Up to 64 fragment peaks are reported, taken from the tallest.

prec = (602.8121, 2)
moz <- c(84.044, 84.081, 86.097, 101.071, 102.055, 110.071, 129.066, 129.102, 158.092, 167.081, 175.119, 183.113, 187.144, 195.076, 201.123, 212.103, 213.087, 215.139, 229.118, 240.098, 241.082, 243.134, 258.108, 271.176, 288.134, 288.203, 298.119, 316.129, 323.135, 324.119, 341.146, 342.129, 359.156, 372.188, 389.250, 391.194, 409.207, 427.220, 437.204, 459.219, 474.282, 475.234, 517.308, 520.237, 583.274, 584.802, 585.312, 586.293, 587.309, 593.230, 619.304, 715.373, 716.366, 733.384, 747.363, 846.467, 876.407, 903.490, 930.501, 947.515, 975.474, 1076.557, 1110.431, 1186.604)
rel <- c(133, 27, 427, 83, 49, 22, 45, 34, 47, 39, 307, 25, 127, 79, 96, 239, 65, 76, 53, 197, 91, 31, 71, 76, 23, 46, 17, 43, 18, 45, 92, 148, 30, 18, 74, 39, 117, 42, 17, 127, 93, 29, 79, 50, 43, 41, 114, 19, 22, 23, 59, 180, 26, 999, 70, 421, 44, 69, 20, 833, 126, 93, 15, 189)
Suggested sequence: QETLESQTIR
Probability: 99%
Runners-up: none
Mods: none
Elemental formula: C49H85N15O20
Error: +0.1 ppm
Bonds covered: 8 of 9
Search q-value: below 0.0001
Protein's organism: Schistosoma mansoni
Residues the ladder does not order: E5-S6
Assignments:
  84.04 imm(E-H2O)
  86.10 imm(L/I)
  101.07 a1
  102.06 imm(E)
  158.09 y1-NH3
  175.12 y1
  187.14 TL-CO internal
  215.14 TL internal
  240.10 b2-H2O
  241.08 b2-NH3
  243.13 LE internal
  258.11 b2
  271.18 y2-NH3
  288.20 y2
  341.15 b3-H2O
  342.13 b3-NH3
  359.16 b3
  389.25 y3
  517.31 y4
  583.27 b5-H2O
  587.31 y5-NH3
  715.37 y6-H2O
  733.38 y6
  846.47 y7
  947.52 y8
  1076.56 y9

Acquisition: Sample origin: Schistosoma mansoni. Experimental condition: material: esophageal fragment; time: adult, 45 days after mouse infection. Digested with trypsin.